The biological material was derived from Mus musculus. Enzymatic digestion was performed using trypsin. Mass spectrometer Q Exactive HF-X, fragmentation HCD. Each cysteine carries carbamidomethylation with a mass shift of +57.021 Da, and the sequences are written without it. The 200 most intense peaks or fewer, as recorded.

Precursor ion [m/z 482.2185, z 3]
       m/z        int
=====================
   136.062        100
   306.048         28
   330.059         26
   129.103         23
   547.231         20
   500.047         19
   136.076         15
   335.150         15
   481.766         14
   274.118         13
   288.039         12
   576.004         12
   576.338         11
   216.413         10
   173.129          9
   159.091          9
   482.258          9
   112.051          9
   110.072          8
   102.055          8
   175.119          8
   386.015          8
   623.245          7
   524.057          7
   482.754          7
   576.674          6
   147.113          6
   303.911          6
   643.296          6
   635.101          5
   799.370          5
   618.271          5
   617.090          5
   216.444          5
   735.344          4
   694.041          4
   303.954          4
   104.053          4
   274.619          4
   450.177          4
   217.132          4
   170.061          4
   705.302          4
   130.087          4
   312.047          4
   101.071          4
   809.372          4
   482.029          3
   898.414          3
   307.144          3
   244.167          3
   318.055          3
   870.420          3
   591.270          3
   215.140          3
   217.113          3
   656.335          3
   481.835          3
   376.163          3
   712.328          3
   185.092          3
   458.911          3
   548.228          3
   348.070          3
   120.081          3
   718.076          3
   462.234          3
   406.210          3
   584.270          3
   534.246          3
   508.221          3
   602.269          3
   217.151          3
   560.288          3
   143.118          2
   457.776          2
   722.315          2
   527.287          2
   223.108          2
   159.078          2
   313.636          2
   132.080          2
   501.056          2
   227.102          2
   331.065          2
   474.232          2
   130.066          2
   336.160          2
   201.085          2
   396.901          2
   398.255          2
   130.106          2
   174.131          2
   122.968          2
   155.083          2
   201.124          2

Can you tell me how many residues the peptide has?
Residue count: 12.

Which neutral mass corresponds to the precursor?
The calculation (m/z − 1.00728) × 3 returns 1443.634 Da.

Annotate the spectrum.
y(1) +R: 175.119
y(2) +C: 335.150
y(3) +D: 450.177
y(4) +P: 547.231
y(4)++: 274.118
y(5) +A: 618.271
y(6) +S: 705.302
b(5): 643.296
b(8) +PSA: 898.414
b(5)-NH3++: 313.636
b(7)-H2O: 809.372
a(8): 870.420
Imm-E: 102.055
Imm-W: 159.091
y(4)++ 13C: 274.619

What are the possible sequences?
WNRGEPSAPDCR - 0.99

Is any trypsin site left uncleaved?
Yes, 1; the enzyme did not cut after R3.